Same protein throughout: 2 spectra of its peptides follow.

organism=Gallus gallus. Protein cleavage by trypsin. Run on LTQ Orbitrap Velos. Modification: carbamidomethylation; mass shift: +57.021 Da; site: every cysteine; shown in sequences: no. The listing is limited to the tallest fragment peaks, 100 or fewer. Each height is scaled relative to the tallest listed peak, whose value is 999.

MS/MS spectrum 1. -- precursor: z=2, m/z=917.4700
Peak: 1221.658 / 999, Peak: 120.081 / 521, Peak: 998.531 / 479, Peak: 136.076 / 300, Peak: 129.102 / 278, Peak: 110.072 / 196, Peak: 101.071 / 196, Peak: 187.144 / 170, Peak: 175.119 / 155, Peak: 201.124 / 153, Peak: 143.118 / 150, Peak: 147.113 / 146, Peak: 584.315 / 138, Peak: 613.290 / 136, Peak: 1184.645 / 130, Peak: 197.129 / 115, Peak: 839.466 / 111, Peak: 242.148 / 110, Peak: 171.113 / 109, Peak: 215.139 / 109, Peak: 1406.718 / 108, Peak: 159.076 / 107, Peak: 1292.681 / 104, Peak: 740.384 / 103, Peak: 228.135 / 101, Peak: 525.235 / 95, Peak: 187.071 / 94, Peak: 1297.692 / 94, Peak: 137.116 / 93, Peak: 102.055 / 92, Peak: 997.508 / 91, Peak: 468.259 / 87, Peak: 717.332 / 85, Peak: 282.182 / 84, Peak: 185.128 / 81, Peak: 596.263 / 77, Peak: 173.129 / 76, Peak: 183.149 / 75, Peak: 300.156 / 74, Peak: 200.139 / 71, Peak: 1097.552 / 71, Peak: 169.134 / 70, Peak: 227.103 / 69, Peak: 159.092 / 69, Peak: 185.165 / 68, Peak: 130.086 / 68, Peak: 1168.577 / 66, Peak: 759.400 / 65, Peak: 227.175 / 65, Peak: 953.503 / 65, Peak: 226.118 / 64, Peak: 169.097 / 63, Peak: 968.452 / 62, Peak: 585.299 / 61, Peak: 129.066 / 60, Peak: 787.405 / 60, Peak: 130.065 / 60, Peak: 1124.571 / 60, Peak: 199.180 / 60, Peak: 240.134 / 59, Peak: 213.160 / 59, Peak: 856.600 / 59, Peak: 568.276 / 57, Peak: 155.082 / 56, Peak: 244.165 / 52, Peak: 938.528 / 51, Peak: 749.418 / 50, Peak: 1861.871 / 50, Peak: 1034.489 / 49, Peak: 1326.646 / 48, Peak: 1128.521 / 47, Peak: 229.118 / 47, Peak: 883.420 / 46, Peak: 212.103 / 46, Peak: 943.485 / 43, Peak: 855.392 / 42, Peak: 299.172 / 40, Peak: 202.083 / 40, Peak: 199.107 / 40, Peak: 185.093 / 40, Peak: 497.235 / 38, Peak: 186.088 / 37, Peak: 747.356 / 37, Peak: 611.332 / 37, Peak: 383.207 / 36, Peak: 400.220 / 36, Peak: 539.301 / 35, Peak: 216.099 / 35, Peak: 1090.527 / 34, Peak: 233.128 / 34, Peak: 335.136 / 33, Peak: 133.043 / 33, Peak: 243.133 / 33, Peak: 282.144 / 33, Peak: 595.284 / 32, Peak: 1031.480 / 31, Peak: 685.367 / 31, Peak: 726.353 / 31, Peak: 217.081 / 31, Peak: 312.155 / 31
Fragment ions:
740.38: y6+
839.47: y7+
938.53: y8+
1221.66: y10+
611.33: y10++
1292.68: y11+
1406.72: y12+
129.07: b2+
242.15: b3+
299.17: b4+
613.29: b7+
137.12: y1-H2O+
759.40: y13-H2O++
525.24: b6-NH3+
595.28: b7-H2O+
596.26: b7-NH3+
101.07: a2+
585.30: a7+
228.14: int. GIG
282.14: int. IGE-H2O
300.16: int. IGE
383.21: int. PWV
102.06: imm E
159.09: imm W
Top hit: AGIGENAPWVVEDELVK(+8.01), probability 90%

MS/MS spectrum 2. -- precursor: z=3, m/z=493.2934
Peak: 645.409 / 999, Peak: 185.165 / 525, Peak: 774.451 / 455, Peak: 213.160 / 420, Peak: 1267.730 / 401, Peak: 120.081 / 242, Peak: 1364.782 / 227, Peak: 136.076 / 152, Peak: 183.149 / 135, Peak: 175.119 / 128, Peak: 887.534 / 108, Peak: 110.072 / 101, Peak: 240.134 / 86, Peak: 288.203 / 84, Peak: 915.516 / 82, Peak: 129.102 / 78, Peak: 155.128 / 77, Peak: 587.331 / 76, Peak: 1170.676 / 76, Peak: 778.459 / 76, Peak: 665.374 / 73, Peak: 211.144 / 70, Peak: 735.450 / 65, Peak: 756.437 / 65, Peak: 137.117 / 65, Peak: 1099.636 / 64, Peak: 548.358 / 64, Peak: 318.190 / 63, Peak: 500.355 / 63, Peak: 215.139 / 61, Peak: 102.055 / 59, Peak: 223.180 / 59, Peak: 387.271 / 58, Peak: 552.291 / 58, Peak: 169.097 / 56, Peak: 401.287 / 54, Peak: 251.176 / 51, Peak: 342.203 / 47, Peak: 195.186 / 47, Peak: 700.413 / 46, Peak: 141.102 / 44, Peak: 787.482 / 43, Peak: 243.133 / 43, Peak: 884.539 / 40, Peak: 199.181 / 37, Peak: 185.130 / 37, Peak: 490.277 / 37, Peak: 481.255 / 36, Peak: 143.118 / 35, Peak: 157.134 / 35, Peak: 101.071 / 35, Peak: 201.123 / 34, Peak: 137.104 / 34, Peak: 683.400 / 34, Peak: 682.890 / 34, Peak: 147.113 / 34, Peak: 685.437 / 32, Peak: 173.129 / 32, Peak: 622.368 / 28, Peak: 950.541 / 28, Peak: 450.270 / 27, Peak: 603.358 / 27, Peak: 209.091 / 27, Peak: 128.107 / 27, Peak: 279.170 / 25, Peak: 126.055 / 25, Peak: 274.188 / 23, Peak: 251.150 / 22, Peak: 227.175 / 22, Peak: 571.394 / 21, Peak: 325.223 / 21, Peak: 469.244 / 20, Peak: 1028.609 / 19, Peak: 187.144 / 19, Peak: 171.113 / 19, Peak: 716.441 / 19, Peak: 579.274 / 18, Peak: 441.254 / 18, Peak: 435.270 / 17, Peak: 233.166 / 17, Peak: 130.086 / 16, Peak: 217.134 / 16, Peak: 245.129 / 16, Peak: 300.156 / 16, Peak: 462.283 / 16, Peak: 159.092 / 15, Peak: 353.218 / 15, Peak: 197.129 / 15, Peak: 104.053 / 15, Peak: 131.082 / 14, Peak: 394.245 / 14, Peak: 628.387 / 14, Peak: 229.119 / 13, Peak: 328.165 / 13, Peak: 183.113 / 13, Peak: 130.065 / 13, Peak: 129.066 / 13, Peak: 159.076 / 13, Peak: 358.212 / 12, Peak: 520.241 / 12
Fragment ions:
155.13: y1+
318.19: y2+
481.26: y3+
552.29: y4+
665.37: y5+
778.46: y6+
915.52: y7+
1028.61: y8+
1099.64: y9+
1170.68: y10+
1267.73: y11+
1364.78: y12+
682.89: y12++
211.14: b2+
450.27: b5+
700.41: b7+
137.12: y1-H2O+
183.15: a2+
240.13: int. PAA
353.22: int. PAAL
435.27: int. ALHL
490.28: int. PAALH
587.33: int. PPAALH
603.36: int. PAALHL
110.07: imm H
136.08: imm Y
Top hit: LPPAALHLIAYYK(+8.01), probability 99%

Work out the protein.
Tyrosine-protein kinase BAZ1B (BAZ1B, A0A8V1AMK9).

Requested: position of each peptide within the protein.
AGIGENAPWVVEDELVK (265-281), LPPAALHLIAYYK (467-479).

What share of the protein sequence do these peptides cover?
The peptides cover 30 of the 1489 residues, i.e. 2%.